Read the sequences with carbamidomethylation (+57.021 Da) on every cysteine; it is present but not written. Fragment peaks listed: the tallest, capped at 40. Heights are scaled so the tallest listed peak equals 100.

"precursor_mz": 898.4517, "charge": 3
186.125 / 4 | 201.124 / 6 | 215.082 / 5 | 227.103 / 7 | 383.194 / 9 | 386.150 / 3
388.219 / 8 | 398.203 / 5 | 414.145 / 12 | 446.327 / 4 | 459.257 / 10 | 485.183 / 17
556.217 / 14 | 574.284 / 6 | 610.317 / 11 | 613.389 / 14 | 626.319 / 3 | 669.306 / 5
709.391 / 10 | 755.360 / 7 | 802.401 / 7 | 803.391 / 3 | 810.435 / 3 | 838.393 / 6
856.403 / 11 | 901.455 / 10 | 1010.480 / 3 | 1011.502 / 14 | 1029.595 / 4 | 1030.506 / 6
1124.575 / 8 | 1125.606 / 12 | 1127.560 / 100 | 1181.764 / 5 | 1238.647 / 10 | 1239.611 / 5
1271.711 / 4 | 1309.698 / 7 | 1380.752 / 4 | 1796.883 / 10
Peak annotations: [(1127.560, "y18 2+"), (856.403, "b15 2+")]
Peptide: SPTGPFDRFALMDYLEKQAIEHK (confidence 60%)

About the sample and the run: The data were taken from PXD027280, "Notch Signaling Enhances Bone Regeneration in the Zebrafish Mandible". Sample origin: Danio rerio. Experimental condition: material: regenerating mandible tissue. The peptides come from proteins digested with trypsin. Spectra from Q Exactive HF. Fragment peaks have been charge-reduced to 1+ wherever their charge could be determined.